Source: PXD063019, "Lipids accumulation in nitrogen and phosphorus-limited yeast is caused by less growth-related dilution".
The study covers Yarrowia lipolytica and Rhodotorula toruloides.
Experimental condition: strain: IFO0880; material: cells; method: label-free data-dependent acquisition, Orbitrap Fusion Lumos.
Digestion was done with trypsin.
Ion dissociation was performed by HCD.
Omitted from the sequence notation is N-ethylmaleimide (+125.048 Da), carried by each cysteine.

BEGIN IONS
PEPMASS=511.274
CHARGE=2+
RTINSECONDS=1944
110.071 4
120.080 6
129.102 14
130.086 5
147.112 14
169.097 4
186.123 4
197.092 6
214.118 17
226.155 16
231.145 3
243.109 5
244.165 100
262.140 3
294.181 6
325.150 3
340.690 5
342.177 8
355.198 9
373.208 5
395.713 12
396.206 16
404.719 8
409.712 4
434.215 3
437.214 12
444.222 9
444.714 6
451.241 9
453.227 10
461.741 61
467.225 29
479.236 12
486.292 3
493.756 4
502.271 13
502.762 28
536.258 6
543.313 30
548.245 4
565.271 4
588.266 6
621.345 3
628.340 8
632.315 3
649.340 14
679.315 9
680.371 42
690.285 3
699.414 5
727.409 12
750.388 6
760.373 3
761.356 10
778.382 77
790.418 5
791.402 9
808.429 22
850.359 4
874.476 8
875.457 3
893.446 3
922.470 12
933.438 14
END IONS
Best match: VNQHGLEPK
Estimated probability: 99%
Elemental formula: C44H72N14O14; Explained intensity: 80%; Cleavages seen: 8 of 8; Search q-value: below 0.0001; Neutral mass: 1020.533 Da; Specificity: one end was not made by the enzyme
Peaks accounted for:
- y2, 244.165
- b7, 778.382
- y8^2, 461.741
- y6, 680.371
- y5, 543.313
- prec-17^2, 502.762
- y7, 808.429
- b2, 214.118
- y2-18, 226.155
- y7-17^2, 396.206
- b6, 649.340
- y1-18, 129.102
- y1, 147.112
- prec-18^2, 502.271
- int HGLE, 437.214
- y8, 922.470
- y7-18^2, 395.713
- b4, 479.236
- y8-17^2, 453.227
- b7-17, 761.356
- a4, 451.241
- y3-18, 355.198
- y7-17, 791.402
- b3, 342.177
- y7^2, 404.719
- a7, 750.388
- b5, 536.258
- b2-17, 197.092
- y3, 373.208
- y7-18, 790.418
- y1-17, 130.086
- int NQ, 243.109
- y6^2, 340.690
- imm H, 110.071
- a2, 186.123
- y4, 486.292
- b7-18, 760.373
- a6, 621.345
- b3-17, 325.150
- b6-17, 632.315